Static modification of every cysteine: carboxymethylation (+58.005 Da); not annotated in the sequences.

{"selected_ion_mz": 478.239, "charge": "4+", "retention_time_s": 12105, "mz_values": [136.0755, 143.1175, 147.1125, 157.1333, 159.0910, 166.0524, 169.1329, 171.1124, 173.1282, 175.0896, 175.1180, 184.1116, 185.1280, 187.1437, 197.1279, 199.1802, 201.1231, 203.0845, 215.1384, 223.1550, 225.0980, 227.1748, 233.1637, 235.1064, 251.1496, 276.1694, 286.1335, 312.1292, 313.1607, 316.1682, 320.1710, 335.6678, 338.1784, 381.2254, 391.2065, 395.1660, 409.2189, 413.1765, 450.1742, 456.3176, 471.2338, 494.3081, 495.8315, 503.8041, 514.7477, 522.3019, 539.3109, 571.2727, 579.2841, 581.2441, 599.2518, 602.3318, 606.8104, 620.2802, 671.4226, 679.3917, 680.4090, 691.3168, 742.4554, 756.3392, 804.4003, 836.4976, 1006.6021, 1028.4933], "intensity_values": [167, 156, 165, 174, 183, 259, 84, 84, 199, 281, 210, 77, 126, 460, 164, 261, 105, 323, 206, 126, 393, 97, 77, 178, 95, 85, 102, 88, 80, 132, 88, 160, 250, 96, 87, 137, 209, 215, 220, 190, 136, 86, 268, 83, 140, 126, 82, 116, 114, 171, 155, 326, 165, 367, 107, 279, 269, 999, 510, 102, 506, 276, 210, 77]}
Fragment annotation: 159.0910: Imm-W | 175.1180: y1 | 312.1292: b3 | 320.1710: LSH-H2O internal | 338.1784: LSH internal | 395.1660: b4-H2O | 409.2189: ALSH internal | 413.1765: b4 | 450.1742: y3 | 471.2338: y8²⁺ | 514.7477: y9²⁺ | 579.2841: b16³⁺ | 581.2441: b5-H2O | 599.2518: b5 | 606.8104: y11²⁺ | 620.2802: y5 | 691.3168: y6 | 804.4003: y7 | 1028.4933: y9
Peptide: SSHTWVALSHIAGLCNR (confidence 99%)
Modified residues: only the fixed ones; Molecular formula: C82H128N26O25S; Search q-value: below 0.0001; Precursor neutral mass: 1908.927 Da; Residues the ladder does not order: S1-H3, A7-L8, G13-L14, C15-N16

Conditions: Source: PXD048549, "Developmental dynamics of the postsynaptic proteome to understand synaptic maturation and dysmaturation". The study covers Callithrix jacchus and Mus musculus. Sample details: health: normal; time: adult; extract: postsynaptic density fraction. Digestion protease: trypsin. Spectra were acquired by HCD fragmentation; the instrument was Q Exactive HF-X.